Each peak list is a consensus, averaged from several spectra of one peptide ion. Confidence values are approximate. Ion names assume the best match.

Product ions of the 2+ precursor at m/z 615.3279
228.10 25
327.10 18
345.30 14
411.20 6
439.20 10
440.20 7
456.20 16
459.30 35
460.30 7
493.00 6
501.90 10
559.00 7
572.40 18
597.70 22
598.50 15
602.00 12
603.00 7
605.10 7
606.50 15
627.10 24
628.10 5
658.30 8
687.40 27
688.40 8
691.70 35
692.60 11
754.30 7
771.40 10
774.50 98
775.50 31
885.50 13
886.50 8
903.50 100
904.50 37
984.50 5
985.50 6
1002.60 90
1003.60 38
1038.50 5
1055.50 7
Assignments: 345.30 [y3], 459.30 [y4], 572.40 [y5], 687.40 [y6], 774.50 [y7], 903.50 [y8], 1002.60 [y9], 501.90 [y9^2], 559.00 [y10^2], 228.10 [b2], 327.10 [b3], 456.20 [b4], 658.30 [b6], 771.40 [b7], 885.50 [b8], 1055.50 [b10], 984.50 [y9-H2O], 985.50 [y9-NH3], 493.00 [y9-H2O^2], 439.20 [b4-NH3], 754.30 [b7-NH3], 1038.50 [b10-NH3], 606.50 [precursor-H2O^2], 460.30 [y4 isotope], 688.40 [y6 isotope], 775.50 [y7 isotope], 904.50 [y8 isotope], 1003.60 [y9 isotope]
Peptide: INVESDINGLR (0.99)
Mods: none
Formula: C51H88N16O19
Theoretical neutral mass: 1228.6412 Da
Explained intensity: 81%
Backbone bonds with an ion: 9 of 10
Source protein: Keratin, type I cytoskeletal 14 (Krt14, Q6IFV1)

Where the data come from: Species sampled: Rattus norvegicus. Fragmentation method: CID. Fragment tolerance: 0.5 m/z.